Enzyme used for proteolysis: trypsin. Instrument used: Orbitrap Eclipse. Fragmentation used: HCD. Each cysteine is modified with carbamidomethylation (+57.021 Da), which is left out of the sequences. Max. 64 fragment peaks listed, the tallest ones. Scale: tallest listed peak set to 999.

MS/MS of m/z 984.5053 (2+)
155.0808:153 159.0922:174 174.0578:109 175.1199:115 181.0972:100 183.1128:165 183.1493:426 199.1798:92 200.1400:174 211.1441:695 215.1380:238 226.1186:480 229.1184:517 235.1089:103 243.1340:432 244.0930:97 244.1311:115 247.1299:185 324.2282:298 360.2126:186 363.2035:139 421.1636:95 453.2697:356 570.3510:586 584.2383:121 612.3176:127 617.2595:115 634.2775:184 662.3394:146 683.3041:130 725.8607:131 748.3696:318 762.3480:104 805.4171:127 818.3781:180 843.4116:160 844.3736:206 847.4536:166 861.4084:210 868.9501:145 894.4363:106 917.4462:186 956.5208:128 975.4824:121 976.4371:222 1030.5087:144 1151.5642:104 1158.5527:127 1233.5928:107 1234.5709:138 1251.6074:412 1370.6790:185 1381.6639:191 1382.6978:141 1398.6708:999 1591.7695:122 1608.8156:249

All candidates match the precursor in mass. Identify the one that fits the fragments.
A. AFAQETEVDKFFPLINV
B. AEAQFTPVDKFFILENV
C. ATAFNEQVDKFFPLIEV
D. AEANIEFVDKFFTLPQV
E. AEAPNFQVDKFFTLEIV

Answer: C

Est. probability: 99%
Assigned peaks: 155.0808 -> b2-H2O | 183.1493 -> PL-CO internal | 211.1441 -> PL internal | 215.1380 -> IE-CO internal | 226.1186 -> b3-H2O | 229.1184 -> y2-H2O | 243.1340 -> IE internal | 244.0930 -> NE internal | 244.1311 -> b3 | 247.1299 -> y2 | 324.2282 -> PLI internal | 360.2126 -> y3 | 453.2697 -> PLIE internal | 570.3510 -> y5 | 617.2595 -> b6-NH3 | 634.2775 -> b6 | 748.3696 -> b13(2+) | 762.3480 -> b7 | 843.4116 -> b8-H2O | 844.3736 -> b8-NH3 | 861.4084 -> b8 | 917.4462 -> b16-NH3(2+) | 976.4371 -> b9 | 1233.5928 -> b11-H2O | 1234.5709 -> b11-NH3 | 1251.6074 -> b11 | 1370.6790 -> a12 | 1381.6639 -> b12-NH3 | 1398.6708 -> b12 | 1591.7695 -> b14-NH3 | 1608.8156 -> b14